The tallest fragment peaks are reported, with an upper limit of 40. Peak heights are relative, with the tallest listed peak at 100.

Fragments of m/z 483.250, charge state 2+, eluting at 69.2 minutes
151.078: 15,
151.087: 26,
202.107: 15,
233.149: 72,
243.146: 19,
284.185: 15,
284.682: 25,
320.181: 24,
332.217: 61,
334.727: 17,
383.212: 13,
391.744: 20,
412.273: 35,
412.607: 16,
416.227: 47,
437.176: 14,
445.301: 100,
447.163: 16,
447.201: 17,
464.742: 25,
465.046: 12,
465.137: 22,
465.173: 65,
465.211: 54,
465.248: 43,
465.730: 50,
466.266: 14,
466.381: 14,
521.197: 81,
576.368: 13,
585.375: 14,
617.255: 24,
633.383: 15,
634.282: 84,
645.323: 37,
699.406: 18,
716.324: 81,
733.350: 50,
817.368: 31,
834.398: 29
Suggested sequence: QNYDIVTI - low, 55%; or GEYGNLVTI - very low, 25%
Measured neutral mass: 964.485 Da
Assignments, assuming the first:
233.149 → y2
332.217 → y3
445.301 → y4
521.197 → b4
617.255 → b5-NH3
634.282 → b5
716.324 → b6-NH3
733.350 → b6
817.368 → b7-NH3
834.398 → b7

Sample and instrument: Organism: Homo sapiens. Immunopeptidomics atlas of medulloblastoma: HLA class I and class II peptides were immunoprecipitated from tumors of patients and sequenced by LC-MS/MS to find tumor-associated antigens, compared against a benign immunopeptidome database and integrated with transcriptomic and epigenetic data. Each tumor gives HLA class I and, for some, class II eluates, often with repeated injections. Recorded for this sample: material: brain tumor tissue; clinical group: medulloblastoma; extract: HLA class I immunoprecipitation (W6/32). No protease was added before measurement. MS2 spectra: CID, acquired on Orbitrap Fusion Lumos.